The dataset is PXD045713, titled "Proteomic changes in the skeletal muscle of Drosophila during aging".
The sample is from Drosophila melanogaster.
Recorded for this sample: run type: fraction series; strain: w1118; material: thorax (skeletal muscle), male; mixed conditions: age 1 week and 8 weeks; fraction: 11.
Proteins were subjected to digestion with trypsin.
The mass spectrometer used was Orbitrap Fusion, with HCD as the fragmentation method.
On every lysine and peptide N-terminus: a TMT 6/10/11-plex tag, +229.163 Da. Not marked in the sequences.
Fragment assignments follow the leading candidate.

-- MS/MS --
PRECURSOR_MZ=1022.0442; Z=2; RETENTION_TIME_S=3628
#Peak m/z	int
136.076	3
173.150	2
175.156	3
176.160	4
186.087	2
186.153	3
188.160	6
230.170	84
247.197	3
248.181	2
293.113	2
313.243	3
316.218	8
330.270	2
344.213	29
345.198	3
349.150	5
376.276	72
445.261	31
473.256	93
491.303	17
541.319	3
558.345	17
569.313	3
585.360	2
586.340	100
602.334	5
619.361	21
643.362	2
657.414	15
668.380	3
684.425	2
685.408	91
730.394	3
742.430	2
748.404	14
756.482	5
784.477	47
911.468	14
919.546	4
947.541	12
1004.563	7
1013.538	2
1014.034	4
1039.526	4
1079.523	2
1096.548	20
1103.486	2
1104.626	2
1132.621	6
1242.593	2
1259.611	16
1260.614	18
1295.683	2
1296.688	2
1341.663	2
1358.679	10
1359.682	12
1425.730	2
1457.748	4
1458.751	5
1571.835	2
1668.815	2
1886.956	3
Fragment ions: 376.28 = y1+ +K, 491.30 = y2+ +D, 619.36 = y3+ +Q, 748.40 = y4+ +E, 911.47 = y5+ +Y, 1039.53 = y6+ +Q, 1096.55 = y7+ +G, 1259.61 = y8+ +Y, 1358.68 = y9+ +V, 1457.75 = y10+ +V, 344.21 = b1+ +N, 473.26 = b2+ +E, 586.34 = b3+ +L, 685.41 = b4+ +V, 784.48 = b5+ +V, 947.54 = b6+ +Y, 1004.56 = b7+ +G, 1132.62 = b8+ +Q, 1295.68 = b9+ +Y, 602.33 = y3-NH3+, 730.39 = y4-H2O+, 1079.52 = y7-NH3+, 1242.59 = y8-NH3+, 1341.66 = y9-NH3+, 569.31 = b3-NH3+, 668.38 = b4-NH3+, 316.22 = a1+, 445.26 = a2+, 558.35 = a3+, 657.41 = a4+, 756.48 = a5+, 919.55 = a6+, 1104.63 = a8+, 1013.54 = parent-NH3++, 186.09 = GQ internal, 293.11 = YE internal, 349.15 = YGQ internal, 136.08 = immonium Y, 230.17 = whole tag, 1014.03 = parent-NH3++ iso1, 1260.61 = y8+ iso1, 1296.69 = b9+ iso1, 1359.68 = y9+ iso1, 1458.75 = y10+ iso1
ID: NELVVYGQYEQDK (very strong)
Modified residues: only the fixed ones | Theoretical neutral mass: 2042.0726 Da | Share of listed intensity explained: 94% | Backbone bonds with an ion: 12 of 12 | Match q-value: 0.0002 | Neutral mass: 2042.074 Da